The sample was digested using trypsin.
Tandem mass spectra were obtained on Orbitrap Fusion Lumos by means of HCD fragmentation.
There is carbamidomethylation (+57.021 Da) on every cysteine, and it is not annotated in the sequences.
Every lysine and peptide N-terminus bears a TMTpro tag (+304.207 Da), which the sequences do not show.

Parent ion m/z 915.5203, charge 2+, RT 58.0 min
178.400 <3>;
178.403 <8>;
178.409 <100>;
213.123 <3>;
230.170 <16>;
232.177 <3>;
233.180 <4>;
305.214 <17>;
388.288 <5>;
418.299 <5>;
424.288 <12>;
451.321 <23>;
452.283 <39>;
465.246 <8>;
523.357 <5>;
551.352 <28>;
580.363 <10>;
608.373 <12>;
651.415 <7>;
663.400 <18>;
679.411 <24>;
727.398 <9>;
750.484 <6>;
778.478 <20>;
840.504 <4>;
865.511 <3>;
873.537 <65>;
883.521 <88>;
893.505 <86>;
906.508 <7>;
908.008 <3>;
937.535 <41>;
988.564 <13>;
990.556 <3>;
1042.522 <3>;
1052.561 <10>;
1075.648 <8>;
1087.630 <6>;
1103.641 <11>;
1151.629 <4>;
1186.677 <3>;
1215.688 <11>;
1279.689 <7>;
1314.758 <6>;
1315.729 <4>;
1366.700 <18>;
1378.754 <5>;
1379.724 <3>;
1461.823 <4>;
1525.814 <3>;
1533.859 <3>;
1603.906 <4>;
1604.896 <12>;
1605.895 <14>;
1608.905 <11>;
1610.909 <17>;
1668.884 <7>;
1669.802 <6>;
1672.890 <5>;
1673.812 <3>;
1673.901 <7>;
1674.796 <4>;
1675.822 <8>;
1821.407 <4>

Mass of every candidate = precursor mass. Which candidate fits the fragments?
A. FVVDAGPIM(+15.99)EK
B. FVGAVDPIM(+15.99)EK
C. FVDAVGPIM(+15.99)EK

Chosen: B (FVGAVDPIM(+15.99)EK). Matched b and y ions per candidate: 12 for A, 17 for B and 12 for C.

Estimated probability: 99%
Matched peaks: 451.321 -> y1, 580.363 -> y2, 727.398 -> y3, 937.535 -> y5, 1052.561 -> y6, 1151.629 -> y7, 1279.689 -> y9, 1378.754 -> y10, 452.283 -> b1, 551.352 -> b2, 608.373 -> b3, 679.411 -> b4, 778.478 -> b5, 893.505 -> b6, 990.556 -> b7, 1103.641 -> b8, 1379.724 -> b10, 663.400 -> y3-64, 873.537 -> y5-64, 988.564 -> y6-64, 1087.630 -> y7-64, 1215.688 -> y9-64, 1314.758 -> y10-64, 1186.677 -> b9-64, 1315.729 -> b10-64, 424.288 -> a1, 523.357 -> a2, 651.415 -> a4, 750.484 -> a5, 865.511 -> a6, 1075.648 -> a8, 883.521 -> parent-64(2+), 906.508 -> parent-18(2+), 305.214 -> whole tag